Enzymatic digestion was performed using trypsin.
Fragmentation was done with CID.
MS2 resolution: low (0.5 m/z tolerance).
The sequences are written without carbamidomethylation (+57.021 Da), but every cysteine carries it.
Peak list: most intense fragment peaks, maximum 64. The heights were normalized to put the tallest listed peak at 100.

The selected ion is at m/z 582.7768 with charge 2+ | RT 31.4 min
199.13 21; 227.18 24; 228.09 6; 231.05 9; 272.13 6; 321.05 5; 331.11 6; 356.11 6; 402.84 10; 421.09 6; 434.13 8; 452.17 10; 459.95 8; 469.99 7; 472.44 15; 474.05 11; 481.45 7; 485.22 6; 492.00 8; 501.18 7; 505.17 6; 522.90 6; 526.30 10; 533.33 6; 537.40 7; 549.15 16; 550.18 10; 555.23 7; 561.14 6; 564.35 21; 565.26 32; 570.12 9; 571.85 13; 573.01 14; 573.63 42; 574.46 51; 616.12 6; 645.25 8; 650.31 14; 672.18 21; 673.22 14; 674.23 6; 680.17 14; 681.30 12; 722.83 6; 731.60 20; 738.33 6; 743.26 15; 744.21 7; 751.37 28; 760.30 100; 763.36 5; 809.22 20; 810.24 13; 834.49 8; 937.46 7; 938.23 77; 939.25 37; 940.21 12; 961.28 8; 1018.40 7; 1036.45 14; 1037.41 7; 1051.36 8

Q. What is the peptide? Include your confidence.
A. ILEEMDSAEK - confident

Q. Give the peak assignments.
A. 434.13 y4 | 549.15 y5 | 680.17 y6 | 809.22 y7 | 938.23 y8 | 1051.36 y9 | 526.30 y9(2+) | 227.18 b2 | 356.11 b3 | 485.22 b4 | 616.12 b5 | 1018.40 b9 | 199.13 a2 | 573.63 precursor-H2O(2+) | 810.24 y7+i | 939.25 y8+i

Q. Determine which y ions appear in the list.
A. y4, y5, y6, y7, y8 and y9.